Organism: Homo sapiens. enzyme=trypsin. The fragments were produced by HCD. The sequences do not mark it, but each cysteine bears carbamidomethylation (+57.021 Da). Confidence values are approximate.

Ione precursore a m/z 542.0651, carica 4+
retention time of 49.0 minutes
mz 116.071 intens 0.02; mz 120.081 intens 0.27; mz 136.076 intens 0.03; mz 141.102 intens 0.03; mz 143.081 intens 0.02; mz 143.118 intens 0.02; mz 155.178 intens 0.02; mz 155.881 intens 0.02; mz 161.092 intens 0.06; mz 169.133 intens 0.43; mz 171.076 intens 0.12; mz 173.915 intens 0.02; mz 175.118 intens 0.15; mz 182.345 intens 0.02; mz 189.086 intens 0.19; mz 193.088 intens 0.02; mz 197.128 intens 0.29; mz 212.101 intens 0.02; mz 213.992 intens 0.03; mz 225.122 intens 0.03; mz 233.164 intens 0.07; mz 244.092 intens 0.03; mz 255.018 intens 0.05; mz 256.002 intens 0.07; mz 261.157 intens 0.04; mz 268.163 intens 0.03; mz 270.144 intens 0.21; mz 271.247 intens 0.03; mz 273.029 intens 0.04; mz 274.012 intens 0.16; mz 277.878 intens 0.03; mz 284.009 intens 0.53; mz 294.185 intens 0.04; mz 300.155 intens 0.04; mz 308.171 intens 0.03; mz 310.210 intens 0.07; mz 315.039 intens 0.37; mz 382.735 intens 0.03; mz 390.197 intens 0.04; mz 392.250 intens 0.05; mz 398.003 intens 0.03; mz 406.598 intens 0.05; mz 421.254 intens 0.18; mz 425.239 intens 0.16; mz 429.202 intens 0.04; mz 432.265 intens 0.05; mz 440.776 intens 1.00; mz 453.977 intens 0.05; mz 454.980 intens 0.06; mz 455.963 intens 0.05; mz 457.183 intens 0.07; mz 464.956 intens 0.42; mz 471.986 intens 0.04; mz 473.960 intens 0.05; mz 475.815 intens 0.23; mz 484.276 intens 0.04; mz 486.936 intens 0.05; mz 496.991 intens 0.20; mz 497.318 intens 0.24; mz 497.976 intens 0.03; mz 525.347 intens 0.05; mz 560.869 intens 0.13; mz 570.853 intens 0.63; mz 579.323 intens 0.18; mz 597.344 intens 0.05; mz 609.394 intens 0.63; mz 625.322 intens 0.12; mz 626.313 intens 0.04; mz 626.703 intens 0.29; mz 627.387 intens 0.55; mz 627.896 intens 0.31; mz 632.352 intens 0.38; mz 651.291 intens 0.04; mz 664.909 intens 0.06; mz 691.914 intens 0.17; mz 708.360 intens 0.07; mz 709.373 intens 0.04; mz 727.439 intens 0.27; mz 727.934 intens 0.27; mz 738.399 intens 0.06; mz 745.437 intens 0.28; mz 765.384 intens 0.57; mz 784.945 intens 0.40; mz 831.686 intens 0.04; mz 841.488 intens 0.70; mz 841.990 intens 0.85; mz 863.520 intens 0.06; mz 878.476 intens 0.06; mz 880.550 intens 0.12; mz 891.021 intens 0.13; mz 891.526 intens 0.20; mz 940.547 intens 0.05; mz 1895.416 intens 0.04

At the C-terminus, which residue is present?
It is arginine (R).

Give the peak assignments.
{"y7(2+)": 440.776, "y14(2+) iso1": 841.990, "y14(2+)": 841.488, "y9(2+)": 570.853, "y13(2+)": 784.945, "y16(3+)": 626.703, "imm F": 120.081, "y12(2+) iso1": 727.934, "y12(2+)": 727.439, "y8(2+)": 497.318, "b3-H2O": 270.144, "y15(2+) iso1": 891.526, "b2": 189.086, "y11(2+)": 691.914, "PVLD internal": 425.239, "y1": 175.118, "y15(2+)": 891.021, "b2-H2O": 171.076, "y7": 880.550, "PVLDAE internal": 625.322, "PVL internal": 310.210, "a2": 161.092, "y7-NH3": 863.520, "y7-NH3(2+)": 432.265, "y6(2+)": 392.250, "y7(3+)": 294.185, "b5": 484.276, "LDA internal": 300.155}

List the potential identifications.
TSVPVLDAELFIPPKINRR
Posterior probability: 99%
Next best: none found

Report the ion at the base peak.
The peak at m/z 440.776 comes from y7(2+), that is, the last 7 residues (PPKINRR), charge 2+.

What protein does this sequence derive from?
Elongator complex protein 1 (ELP1, O95163), residues 1305 to 1323.

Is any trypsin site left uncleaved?
n = 2; after K15 and R18.

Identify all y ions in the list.
y1, y6, y7, y8, y9, y11, y12, y13, y14, y15 and y16.